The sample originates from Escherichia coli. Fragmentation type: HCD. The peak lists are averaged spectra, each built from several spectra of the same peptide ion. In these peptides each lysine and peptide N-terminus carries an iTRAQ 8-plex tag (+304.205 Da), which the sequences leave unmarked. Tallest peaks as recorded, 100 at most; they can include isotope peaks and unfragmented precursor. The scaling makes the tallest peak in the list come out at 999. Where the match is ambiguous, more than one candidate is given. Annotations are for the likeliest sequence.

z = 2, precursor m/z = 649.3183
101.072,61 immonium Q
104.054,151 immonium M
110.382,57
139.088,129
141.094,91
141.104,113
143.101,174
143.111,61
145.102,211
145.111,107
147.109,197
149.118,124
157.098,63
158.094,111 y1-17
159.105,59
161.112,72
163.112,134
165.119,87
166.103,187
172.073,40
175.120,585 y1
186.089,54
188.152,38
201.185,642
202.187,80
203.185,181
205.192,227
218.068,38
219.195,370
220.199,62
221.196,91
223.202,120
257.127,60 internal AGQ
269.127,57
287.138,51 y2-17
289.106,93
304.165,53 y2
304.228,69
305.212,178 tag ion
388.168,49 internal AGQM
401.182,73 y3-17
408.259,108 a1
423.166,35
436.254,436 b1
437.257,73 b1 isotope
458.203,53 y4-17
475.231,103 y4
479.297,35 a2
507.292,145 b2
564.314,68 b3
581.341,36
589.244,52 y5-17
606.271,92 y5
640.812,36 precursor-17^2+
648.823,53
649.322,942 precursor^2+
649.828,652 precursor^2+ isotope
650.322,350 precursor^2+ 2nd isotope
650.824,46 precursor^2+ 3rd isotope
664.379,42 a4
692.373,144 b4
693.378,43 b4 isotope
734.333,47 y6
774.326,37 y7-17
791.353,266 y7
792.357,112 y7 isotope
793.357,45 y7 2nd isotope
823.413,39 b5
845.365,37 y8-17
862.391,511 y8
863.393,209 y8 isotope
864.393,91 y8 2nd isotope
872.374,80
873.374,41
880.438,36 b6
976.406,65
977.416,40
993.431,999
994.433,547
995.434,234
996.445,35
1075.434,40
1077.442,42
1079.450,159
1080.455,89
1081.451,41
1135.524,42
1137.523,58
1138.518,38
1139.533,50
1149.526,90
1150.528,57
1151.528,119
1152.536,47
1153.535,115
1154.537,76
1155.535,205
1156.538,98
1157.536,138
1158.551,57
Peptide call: MAGQMGNER (secure, 99%)
PTMs: only the fixed ones
Calculated monoisotopic mass: 1296.6221 Da
Matched intensity: 45%
Bond coverage: 8 of 8
Protein: Large ribosomal subunit protein uL3 (rplC, P60438)
Protein positions: 161-169
Protein's organism: Escherichia coli